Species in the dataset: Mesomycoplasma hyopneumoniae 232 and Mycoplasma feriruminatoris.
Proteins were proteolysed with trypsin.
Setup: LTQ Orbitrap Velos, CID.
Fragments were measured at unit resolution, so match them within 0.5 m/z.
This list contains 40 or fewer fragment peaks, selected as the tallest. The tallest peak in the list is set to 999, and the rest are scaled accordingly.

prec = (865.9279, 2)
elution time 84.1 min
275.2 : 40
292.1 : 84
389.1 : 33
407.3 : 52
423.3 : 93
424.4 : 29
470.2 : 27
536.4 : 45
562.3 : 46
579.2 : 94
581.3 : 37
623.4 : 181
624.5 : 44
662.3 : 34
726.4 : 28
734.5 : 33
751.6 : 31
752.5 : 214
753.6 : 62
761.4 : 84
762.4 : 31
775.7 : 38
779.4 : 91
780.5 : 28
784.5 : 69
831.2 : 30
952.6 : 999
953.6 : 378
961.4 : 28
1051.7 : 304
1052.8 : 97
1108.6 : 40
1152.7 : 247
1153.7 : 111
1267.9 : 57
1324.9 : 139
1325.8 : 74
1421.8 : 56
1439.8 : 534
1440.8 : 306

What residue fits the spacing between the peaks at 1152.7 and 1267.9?
The two peaks differ by 115.2; this matches aspartate (D), residue mass 115.0.

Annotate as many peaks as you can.
y(3) = 423.3, y(4) = 536.4, y(5) = 623.4, y(6) = 752.5, y(8) = 952.6, y(9) = 1051.7, y(10) = 1152.7, y(11) = 1267.9, y(12) = 1324.9, y(13) = 1439.8, y(14)^2 = 784.5, b(2) = 292.1, b(3) = 407.3, b(5) = 579.2, b(7) = 779.4, b(10) = 1108.6, y(6)-H2O = 734.5, y(13)-H2O = 1421.8, b(2)-NH3 = 275.2, b(3)-H2O = 389.1, b(5)-NH3 = 562.3, b(6)-H2O = 662.3, b(7)-H2O = 761.4, b(9)-H2O = 961.4, y(3) iso1 = 424.4, y(5) iso1 = 624.5, y(6) iso1 = 753.6, b(7) iso1 = 780.5, y(8) iso1 = 953.6, y(9) iso1 = 1052.8, y(10) iso1 = 1153.7, y(12) iso1 = 1325.8, y(13) iso1 = 1440.8

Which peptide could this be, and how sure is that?
YQDGDTVSLESLYLK
Reliability: 99%

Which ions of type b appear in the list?
b2, b3, b5, b7 and b10.